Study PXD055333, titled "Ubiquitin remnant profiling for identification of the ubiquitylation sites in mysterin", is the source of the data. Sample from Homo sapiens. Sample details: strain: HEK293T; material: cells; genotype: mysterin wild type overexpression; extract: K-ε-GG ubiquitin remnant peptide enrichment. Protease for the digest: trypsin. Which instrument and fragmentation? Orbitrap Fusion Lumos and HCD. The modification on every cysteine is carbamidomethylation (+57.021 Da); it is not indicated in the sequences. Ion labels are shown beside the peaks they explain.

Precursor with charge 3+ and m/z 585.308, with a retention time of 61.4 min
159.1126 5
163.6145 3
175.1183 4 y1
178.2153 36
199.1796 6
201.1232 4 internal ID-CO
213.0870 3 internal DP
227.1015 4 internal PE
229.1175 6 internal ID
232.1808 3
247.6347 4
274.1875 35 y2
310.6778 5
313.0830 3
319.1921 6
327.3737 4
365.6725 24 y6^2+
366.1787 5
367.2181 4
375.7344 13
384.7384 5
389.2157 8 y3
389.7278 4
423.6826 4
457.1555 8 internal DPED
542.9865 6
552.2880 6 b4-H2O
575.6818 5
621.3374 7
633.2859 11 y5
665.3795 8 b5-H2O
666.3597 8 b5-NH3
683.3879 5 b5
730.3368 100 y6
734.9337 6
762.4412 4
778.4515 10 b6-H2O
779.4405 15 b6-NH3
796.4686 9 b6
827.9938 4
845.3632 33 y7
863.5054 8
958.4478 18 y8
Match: QAK(gg)QLLIDPEDDVR (very high, 99%)
Mods: a diglycine remnant of ubiquitin on K3 | Monoisotopic mass: 1752.9006 Da | Matched intensity: 68% | Bonds covered: 8 of 13 | Species: Homo sapiens | Measured neutral mass: 1752.902 Da | Stretches of unproven order: Q1-L5, E10-D11